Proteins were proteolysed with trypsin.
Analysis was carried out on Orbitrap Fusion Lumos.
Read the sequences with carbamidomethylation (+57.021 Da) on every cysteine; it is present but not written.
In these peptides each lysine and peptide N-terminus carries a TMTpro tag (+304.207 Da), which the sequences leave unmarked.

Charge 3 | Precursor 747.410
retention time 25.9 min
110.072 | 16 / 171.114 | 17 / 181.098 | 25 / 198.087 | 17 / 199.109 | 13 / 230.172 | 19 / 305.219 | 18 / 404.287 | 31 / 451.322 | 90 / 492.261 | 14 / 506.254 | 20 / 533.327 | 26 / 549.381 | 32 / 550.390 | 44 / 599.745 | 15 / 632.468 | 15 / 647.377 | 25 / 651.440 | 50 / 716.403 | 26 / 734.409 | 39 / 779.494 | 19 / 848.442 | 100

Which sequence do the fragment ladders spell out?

Charge 3+ and m/z 747.410 put the neutral mass of the precursor at 2239.208 Da.

Series: y; read from: C-terminus; start: water plus a proton (19.018):
y1 451.322: +432.304 = K(+304.21)
y2 550.390: +99.068 = V
y3 651.440: +101.050 = T
y4 779.494: +128.054 = Q
MH+ exceeds the last y ion by 1460.72, corresponding to unidentified residues

b series from the N-terminal end, starting value H+ (1.007):
b1 404.287: +403.280 = V with the terminal +304.21
b2 533.327: +129.040 = E
b3 647.377: +114.050 = N
b4 734.409: +87.032 = S
b5 848.442: +114.033 = N

From b 848.442, y 779.494 and the neutral mass: 613.29 = unidentified residues

Sequence with mass gaps: VENSN[613.29 Da]QTVK.

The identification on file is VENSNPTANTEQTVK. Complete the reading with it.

PTANTE accounts for the 613.29 gap (calc. 613.271).
Whole peptide: calculated 2239.194 Da, measured 2239.208.

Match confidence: 99%
Ions assigned:
b5	848.442
y1	451.322
y3	651.440
y2	550.390
b4	734.409
b1	404.287
b2	533.327
b4-H2O	716.403
b3	647.377
internal PT-H2O	181.098
y4	779.494
intact tag	305.219
internal PT-CO	171.114
internal PT	199.109